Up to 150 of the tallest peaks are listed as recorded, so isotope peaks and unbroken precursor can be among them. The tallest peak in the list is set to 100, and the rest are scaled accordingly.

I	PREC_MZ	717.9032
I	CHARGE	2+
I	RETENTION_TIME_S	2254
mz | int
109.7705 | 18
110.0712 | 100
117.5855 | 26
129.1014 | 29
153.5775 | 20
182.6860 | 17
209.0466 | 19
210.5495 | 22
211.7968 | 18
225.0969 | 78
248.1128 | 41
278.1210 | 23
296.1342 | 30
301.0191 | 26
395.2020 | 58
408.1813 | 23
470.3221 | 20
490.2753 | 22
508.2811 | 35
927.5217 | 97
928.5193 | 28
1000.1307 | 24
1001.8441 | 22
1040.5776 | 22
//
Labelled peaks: 927.5217: y(9), 225.0969: b(2) +HS, 296.1342: b(3) +A, 395.2020: b(4) +V, 508.2811: b(5) +L, 129.1014: y(1)-H2O, 278.1210: b(3)-H2O, 490.2753: b(5)-H2O, 110.0712: Imm-H, 928.5193: y(9) isotope
Hits:
* HSAVLPIGGQNLTK (0.90)
Monoisotopic mass: 1433.7991 Da
Explained intensity: 61%
Backbone bonds with an ion: 4 of 13
Protein: Cell division protein FtsA (ftsA, A0A0K2G7Y0)
Protein's organism: Nitrospira moscoviensis

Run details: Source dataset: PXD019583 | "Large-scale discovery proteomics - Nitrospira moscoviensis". The sample was taken from Nitrospira moscoviensis. Experimental condition: run type: fraction series; strain: M-1; genome: NZ_CP011801.1; material: cells; medium: NOB mineral salts medium with nitrite; setting: membrane bioreactor, steady state; extract: soluble protein fraction, high pH reversed-phase fractionated; fraction: high pH fraction 5. Digest: trypsin. Source instrument: Q Exactive.